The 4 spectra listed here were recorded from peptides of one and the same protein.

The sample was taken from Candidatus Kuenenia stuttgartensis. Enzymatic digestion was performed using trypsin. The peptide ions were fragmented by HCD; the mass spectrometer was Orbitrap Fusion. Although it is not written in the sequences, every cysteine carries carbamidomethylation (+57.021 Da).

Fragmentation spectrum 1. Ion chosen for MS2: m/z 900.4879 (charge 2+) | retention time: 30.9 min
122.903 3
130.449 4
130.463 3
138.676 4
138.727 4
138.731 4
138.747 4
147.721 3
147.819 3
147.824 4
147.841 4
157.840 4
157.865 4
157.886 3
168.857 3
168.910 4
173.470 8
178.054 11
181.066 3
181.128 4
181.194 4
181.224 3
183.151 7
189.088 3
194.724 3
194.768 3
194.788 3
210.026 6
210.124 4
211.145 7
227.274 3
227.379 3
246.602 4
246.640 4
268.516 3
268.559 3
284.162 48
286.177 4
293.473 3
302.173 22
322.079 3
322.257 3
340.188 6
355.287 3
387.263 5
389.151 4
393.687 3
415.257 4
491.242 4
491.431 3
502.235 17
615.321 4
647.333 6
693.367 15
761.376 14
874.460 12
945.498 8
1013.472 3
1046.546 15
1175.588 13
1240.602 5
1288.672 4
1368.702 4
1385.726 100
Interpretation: STLIPLETAINGVQGMR (confidence 0.99)
Explained peaks: int. IP-28 (183.151), b2 (189.088), int. IP (211.145), b3-18 (284.162), int. TAI (286.177), b3 (302.173), int. PLE (340.188), a4 (387.263), b4 (415.257), y4 (491.242), y6 (647.333), y13(2+) (693.367), y7 (761.376), y8 (874.460), y9 (945.498), y10 (1046.546), y11 (1175.588), y12 (1288.672), y13-17 (1368.702), y13 (1385.726)

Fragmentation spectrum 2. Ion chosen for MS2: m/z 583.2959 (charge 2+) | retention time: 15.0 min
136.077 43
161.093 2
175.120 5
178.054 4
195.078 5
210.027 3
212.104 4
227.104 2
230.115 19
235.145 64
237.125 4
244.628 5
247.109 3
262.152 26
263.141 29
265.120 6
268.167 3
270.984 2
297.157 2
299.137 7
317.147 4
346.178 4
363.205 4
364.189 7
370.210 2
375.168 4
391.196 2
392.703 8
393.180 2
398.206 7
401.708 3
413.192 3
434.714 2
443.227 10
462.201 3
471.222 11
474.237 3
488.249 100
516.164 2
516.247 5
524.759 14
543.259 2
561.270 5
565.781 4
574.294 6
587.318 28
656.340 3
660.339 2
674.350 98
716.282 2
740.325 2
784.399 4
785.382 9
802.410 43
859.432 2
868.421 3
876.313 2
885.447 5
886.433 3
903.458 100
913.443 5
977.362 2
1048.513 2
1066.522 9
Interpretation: VYTQSVPESR (confidence 0.99)
Explained peaks: imm Y (136.077), y1 (175.120), int. TQ-18 (212.104), int. PE (227.104), int. TQ (230.115), a2 (235.145), int. YT-28 (237.125), int. YT-18 (247.109), y2 (262.152), b2 (263.141), int. YT (265.120), int. TQS-18 (299.137), int. TQS (317.147), b3-18 (346.178), b3 (364.189), int. YTQ-18 (375.168), y3 (391.196), y7-18(2+) (392.703), int. YTQ (393.180), y7(2+) (401.708), y8-18(2+) (443.227), y4-17 (471.222), b4-18 (474.237), y4 (488.249), y9-18(2+) (524.759), b5-18 (561.270), precursor-18(2+) (574.294), y5 (587.318), y6-18 (656.340), b6-18 (660.339), y6 (674.350), y7-18 (784.399), y7-17 (785.382), y7 (802.410), y8-18 (885.447), b8-18 (886.433), y8 (903.458), y9-18 (1048.513), y9 (1066.522)

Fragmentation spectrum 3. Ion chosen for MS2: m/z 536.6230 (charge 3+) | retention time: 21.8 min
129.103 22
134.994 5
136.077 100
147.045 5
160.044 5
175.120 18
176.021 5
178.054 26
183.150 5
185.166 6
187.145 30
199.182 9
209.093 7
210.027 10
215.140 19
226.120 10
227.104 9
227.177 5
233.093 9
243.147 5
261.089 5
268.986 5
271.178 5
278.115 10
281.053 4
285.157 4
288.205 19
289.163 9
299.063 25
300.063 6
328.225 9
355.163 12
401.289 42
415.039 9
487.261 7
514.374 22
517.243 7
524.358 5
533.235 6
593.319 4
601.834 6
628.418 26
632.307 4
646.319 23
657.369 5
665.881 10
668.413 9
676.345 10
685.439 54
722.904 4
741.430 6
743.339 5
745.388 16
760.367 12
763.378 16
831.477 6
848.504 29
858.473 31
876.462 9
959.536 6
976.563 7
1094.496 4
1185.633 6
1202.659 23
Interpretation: YNKPEQYGNIIIR (confidence 0.99)
Explained peaks: imm Y (136.077), y1 (175.120), int. II-28 (199.182), int. PE-18 (209.093), int. PE (227.104), int. II (227.177), int. NK (243.147), b2-17 (261.089), y2-17 (271.178), b2 (278.115), int. GNI (285.157), y2 (288.205), int. PEQ (355.163), y3 (401.289), y4 (514.374), y10-17(2+) (593.319), y10(2+) (601.834), y5 (628.418), b5 (632.307), y11-17(2+) (657.369), y11(2+) (665.881), y6-17 (668.413), y6 (685.439), y12(2+) (722.904), b6-17 (743.339), b6 (760.367), y7-17 (831.477), y7 (848.504), y8-17 (959.536), y8 (976.563), b9 (1094.496), y10-17 (1185.633), y10 (1202.659)

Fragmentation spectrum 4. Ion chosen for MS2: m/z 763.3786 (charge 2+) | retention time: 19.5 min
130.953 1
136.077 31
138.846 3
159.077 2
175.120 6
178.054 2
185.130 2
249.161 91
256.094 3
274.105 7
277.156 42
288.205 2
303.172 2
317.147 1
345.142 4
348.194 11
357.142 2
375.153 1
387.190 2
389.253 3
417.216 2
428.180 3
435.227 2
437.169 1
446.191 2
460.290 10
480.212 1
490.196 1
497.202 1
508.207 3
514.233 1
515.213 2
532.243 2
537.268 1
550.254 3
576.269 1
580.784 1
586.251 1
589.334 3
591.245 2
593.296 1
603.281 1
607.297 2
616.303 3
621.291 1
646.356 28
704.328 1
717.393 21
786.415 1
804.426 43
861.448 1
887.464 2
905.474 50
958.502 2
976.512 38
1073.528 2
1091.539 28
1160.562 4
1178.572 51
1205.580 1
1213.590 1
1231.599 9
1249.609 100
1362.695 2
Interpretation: YIASDATSAGEATIR (confidence 0.99)
Explained peaks: imm Y (136.077), int. AS (159.077), y1 (175.120), int. IA (185.130), a2 (249.161), int. ASD-18 (256.094), int. ASD (274.105), b2 (277.156), y2 (288.205), int. TSAG (317.147), int. ASDA (345.142), b3 (348.194), int. SDAT (375.153), int. IASD (387.190), y3 (389.253), b4-18 (417.216), b4 (435.227), y4 (460.290), b5-18 (532.243), y11-18(2+) (537.268), b5 (550.254), y12-18(2+) (580.784), y5 (589.334), a6 (593.296), b6-18 (603.281), y13-18(2+) (616.303), b6 (621.291), y6 (646.356), b7-18 (704.328), y7 (717.393), y8-18 (786.415), y8 (804.426), y9-18 (887.464), y9 (905.474), y10-18 (958.502), y10 (976.512), y11-18 (1073.528), y11 (1091.539), y12-18 (1160.562), y12 (1178.572), y13-18 (1231.599), y13 (1249.609), y14 (1362.695)

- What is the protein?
  Efflux pump membrane transporter BepE (acrB, Q1Q0X7, Kuenenia stuttgartiensis).

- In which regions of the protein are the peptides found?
  STLIPLETAINGVQGMR (60-76), YIASDATSAGEATIR (77-91), YNKPEQYGNIIIR (241-253), VYTQSVPESR (769-778).

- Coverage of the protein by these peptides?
  That is 55 of 1078 residues, so 5%.